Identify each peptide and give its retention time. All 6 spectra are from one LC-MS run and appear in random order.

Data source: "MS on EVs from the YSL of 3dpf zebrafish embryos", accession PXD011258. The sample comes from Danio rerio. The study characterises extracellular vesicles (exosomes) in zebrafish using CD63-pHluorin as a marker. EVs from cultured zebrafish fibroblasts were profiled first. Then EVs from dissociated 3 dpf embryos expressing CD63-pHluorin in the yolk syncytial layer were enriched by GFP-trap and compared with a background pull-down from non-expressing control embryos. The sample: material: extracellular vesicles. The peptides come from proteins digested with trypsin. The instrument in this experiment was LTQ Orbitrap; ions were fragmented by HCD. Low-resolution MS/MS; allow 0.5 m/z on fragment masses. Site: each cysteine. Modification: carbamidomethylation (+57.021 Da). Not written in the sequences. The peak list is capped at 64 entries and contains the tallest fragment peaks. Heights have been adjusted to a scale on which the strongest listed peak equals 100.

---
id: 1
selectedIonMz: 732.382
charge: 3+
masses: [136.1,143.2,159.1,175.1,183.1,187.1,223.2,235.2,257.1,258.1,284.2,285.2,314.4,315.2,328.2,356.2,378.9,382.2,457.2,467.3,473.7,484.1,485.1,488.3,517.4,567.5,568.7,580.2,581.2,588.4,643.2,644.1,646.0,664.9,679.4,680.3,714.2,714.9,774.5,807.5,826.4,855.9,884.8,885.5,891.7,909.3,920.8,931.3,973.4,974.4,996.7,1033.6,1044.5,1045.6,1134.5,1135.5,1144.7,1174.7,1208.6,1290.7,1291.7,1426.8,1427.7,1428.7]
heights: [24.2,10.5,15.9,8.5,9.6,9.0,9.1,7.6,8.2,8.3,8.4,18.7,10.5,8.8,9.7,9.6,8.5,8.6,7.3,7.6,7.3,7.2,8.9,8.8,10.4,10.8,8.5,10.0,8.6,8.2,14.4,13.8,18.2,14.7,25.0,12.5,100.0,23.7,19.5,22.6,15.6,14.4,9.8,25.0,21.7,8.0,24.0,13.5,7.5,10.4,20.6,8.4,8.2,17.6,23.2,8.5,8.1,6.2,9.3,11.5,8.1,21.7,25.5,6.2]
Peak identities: 175.1 [y1], 517.4 [y4], 973.4 [y8], 1044.5 [y9], 1426.8 [y13], 714.2 [y13^2], 920.8 [y18^2], 285.2 [b3], 356.2 [b4], 484.1 [b6], 467.3 [b6-NH3], 567.5 [b13-H2O^2], 257.1 [a3], 328.2 [a4], 143.2 [a2 or b3^2]
Ranked matches:
1) AVNAAGVGEPGEVADVIEVKDR	99%
tR = 74.7 min

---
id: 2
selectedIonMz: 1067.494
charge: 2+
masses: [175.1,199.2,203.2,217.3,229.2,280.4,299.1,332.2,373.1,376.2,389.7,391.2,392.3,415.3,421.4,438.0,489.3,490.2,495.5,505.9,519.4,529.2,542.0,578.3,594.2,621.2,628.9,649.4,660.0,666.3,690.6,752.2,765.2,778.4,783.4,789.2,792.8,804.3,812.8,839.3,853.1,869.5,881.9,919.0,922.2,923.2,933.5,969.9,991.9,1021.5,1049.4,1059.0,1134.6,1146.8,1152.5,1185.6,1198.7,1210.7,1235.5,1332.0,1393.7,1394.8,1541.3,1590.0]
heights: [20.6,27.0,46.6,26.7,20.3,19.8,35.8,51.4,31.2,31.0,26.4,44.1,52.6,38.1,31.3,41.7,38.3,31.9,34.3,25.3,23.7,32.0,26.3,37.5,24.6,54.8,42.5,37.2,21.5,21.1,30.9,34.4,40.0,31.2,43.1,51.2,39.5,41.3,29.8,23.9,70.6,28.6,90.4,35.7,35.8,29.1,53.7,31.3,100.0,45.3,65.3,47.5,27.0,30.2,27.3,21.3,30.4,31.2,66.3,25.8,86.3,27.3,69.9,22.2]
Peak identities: 1021.5 [y9], 1134.6 [y10], 1235.5 [y11], 1393.7 [y13], 203.2 [b2], 594.2 [b5], 660.0 [y12-H2O^2], 175.1 [a2], 332.2 [y3 or b3], 1394.8 [y13+i]
Ranked matches:
1) AMEYVFGTTLVCDSLDNAK	99%
tR = 107.9 min

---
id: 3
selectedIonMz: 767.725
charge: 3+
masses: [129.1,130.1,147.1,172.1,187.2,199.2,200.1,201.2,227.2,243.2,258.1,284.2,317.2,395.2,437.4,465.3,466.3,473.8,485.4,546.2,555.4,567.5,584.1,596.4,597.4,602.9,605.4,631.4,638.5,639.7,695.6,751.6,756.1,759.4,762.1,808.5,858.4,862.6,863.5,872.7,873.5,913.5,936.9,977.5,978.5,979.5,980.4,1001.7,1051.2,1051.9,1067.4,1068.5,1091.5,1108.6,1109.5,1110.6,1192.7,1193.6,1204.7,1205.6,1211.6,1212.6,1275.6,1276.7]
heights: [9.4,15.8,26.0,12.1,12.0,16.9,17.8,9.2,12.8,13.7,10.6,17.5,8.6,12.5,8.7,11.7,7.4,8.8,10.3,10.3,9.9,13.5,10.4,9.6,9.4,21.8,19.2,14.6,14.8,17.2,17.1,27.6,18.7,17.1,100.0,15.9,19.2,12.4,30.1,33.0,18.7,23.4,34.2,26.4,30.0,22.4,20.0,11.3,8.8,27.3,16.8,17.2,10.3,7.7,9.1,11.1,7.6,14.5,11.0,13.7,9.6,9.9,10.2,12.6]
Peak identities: 147.1 [y1], 317.2 [y3], 1067.4 [y9], 1204.7 [y10], 602.9 [y10^2], 1275.6 [y11], 638.5 [y11^2], 751.6 [y13^2], 872.7 [y15^2], 936.9 [y16^2], 1051.9 [y18^2], 200.1 [b2], 913.5 [b8], 129.1 [y1-H2O], 130.1 [y1-NH3], 284.2 [b3-NH3], 172.1 [a2], 762.1 [parent-H2O^3]
Ranked matches:
1) QATEQEILLAHSEEYLEAVK	99%
tR = 97.5 min

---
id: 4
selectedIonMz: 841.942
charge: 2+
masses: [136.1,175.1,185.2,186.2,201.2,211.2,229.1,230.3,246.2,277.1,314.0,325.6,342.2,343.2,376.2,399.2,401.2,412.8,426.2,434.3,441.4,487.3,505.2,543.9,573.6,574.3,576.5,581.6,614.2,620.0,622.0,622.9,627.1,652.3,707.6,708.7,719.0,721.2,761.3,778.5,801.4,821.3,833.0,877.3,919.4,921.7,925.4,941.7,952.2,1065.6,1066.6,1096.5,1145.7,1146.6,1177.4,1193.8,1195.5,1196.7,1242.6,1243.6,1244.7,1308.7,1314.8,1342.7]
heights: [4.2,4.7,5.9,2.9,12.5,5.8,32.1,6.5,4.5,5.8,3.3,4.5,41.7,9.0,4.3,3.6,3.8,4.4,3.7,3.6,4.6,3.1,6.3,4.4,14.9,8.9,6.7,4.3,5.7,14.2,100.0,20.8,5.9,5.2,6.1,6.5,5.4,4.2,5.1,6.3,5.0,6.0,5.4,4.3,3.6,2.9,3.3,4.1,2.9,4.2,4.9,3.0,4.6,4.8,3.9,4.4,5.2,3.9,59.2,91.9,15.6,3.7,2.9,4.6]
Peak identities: 175.1 [y1], 505.2 [y4], 919.4 [y8], 1145.7 [y10], 573.6 [y10^2], 1242.6 [y11], 622.0 [y11^2], 229.1 [b2], 342.2 [b3], 487.3 [y4-H2O], 211.2 [b2-H2O], 201.2 [a2], 833.0 [parent-H2O^2]
Ranked matches:
1) DILVPPEVTVDVACR	98%
tR = 101.4 min

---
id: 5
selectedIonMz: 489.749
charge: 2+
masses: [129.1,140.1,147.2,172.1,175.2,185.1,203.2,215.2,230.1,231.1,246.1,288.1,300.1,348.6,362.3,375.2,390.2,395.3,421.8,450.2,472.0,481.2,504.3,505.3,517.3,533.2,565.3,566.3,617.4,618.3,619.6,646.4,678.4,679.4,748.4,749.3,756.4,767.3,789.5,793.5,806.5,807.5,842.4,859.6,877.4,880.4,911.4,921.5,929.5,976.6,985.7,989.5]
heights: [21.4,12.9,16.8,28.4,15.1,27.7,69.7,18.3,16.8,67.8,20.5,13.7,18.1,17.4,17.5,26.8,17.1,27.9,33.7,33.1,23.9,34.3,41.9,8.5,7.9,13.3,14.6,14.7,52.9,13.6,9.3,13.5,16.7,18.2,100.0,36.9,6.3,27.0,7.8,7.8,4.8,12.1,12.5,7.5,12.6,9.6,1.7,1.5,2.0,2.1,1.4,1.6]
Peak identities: 175.2 [y1], 288.1 [y2], 375.2 [y3], 504.3 [y4], 617.4 [y5], 748.4 [y6], 877.4 [y7], 231.1 [b2], 362.3 [b3], 859.6 [y7-H2O], 203.2 [a2], 481.2 [parent-H2O^2], 505.3 [y4+i], 618.3 [y5+i], 749.3 [y6+i]
Ranked matches:
1) TEMIESIR	99%
tR = 47.0 min

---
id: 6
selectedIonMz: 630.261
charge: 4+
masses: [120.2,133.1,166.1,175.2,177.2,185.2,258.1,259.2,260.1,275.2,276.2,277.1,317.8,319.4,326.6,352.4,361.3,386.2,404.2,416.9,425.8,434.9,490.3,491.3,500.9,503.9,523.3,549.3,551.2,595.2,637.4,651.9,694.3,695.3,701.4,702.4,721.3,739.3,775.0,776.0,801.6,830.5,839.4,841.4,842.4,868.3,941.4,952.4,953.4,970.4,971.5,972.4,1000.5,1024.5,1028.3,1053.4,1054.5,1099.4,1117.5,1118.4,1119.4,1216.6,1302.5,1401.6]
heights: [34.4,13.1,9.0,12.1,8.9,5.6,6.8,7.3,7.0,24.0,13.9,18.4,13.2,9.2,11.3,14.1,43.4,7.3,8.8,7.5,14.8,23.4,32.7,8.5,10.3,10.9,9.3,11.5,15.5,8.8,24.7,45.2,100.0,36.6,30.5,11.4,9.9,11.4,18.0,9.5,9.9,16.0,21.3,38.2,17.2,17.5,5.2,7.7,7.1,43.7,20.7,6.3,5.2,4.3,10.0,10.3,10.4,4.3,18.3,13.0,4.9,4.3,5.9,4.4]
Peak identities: 175.2 [y1], 361.3 [y3], 490.3 [y4], 637.4 [y5], 319.4 [y5^2], 694.3 [y6], 841.4 [y7], 970.4 [y8], 1117.5 [y9], 1216.6 [y10], 275.2 [b2], 404.2 [b3], 551.2 [b4], 326.6 [b5^2], 739.3 [b6], 868.3 [b7], 1028.3 [b8], 1302.5 [b10], 651.9 [b10^2], 1401.6 [b11], 701.4 [b11^2], 775.0 [b12^2], 839.4 [b13^2], 941.4 [b15^2], 952.4 [y8-H2O], 1099.4 [y9-H2O], 386.2 [b3-H2O], 721.3 [b6-H2O], 830.5 [b13-H2O^2], 434.9 [b7^2 or b10^3], 120.2 [F immonium], 491.3 [y4+i], 695.3 [y6+i], 842.4 [y7+i], 971.5 [y8+i], 1118.4 [y9+i]
Ranked matches:
1) HHEFTSECCNVM[+15.9949]EFGFESVR	99%
tR = 68.2 min